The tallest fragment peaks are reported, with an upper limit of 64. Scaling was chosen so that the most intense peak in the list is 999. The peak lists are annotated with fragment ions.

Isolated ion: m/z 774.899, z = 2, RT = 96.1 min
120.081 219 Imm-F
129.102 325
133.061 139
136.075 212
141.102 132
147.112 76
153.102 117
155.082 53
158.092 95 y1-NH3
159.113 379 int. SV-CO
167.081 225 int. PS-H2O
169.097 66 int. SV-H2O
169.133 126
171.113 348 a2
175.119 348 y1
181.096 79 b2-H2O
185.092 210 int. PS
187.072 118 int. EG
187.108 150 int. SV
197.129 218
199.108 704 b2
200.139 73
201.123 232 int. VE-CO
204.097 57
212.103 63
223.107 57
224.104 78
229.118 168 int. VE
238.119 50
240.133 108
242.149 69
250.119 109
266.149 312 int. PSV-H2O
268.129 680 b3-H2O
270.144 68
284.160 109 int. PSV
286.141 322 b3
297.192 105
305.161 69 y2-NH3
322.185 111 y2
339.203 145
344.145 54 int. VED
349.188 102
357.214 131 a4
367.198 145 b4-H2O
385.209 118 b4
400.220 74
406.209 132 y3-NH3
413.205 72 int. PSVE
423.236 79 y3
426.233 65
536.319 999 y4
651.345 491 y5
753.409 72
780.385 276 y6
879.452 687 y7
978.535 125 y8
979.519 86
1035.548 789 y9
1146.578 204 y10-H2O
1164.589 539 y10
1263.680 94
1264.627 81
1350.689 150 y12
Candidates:
1. TPSVEGVVEDITFR [confident]
Mods: none; Molecular formula: C68H109N17O24; From protein: Mechanosensitive ion channel family protein (BG04_901, A0A0B6AIL1); Species: Priestia megaterium; Order taken from the database: T1-P2

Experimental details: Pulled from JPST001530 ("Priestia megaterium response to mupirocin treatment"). Sample source (organism): Priestia megaterium NBRC 15308 = ATCC 14581. Protein cleavage by trypsin. Acquired on Q Exactive.